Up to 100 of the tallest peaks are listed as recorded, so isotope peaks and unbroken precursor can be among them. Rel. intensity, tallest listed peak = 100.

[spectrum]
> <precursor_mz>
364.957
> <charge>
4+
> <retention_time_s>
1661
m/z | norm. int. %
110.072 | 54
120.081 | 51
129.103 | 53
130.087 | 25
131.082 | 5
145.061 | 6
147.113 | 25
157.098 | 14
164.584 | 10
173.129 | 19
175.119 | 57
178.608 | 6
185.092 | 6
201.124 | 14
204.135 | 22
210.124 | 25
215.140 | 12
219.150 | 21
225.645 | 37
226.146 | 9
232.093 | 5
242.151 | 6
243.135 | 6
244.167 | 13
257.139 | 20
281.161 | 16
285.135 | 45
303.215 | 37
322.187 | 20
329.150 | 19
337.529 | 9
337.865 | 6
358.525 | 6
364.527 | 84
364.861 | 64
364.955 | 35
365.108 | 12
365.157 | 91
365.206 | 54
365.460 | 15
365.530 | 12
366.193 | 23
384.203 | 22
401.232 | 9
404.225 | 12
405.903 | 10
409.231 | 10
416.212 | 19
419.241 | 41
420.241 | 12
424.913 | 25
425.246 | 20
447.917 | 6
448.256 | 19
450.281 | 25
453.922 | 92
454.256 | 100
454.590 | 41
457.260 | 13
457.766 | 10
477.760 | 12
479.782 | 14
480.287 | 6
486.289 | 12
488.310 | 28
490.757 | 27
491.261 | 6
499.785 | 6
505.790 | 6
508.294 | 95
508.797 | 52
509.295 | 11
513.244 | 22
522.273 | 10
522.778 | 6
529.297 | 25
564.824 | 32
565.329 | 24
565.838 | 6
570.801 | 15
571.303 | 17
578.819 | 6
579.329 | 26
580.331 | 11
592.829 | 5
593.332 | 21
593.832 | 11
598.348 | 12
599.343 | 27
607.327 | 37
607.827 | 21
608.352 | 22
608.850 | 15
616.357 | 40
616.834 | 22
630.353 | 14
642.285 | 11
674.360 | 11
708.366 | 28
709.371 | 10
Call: PSGSLGKRPSAPFR
Probability: 99%
Other contenders: none close
Formula: C64H105N21O18
Calculated mass: 1455.7946 Da
Taxon: Homo sapiens
Measured neutral mass: 1455.799 Da
Order taken from the database: K7-R8, P9-A11
Matched peaks:
175.119 y1
322.187 y2
419.241 y3
210.124 y3++
674.360 y6
479.782 y8++
508.294 y9++
608.352 y11++
405.903 y11+++
424.913 y12+++
453.922 y13+++
185.092 b2
329.150 b4
401.232 y3-H2O
499.785 y9-NH3++
599.343 y11-H2O++
157.098 a2
364.955 precursor++++
232.093 int SGS
120.081 F immonium
365.206 precursor++++ M+1
365.460 precursor++++ M+2
420.241 y3 M+1
425.246 y12+++ M+1
454.256 y13+++ M+1
454.590 y13+++ M+2
480.287 y8++ M+1
508.797 y9++ M+1
509.295 y9++ M+2
608.850 y11++ M+1

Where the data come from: Organism: Homo sapiens. Peptides were produced with trypsin as the protease. Tandem mass spectra were obtained by HCD.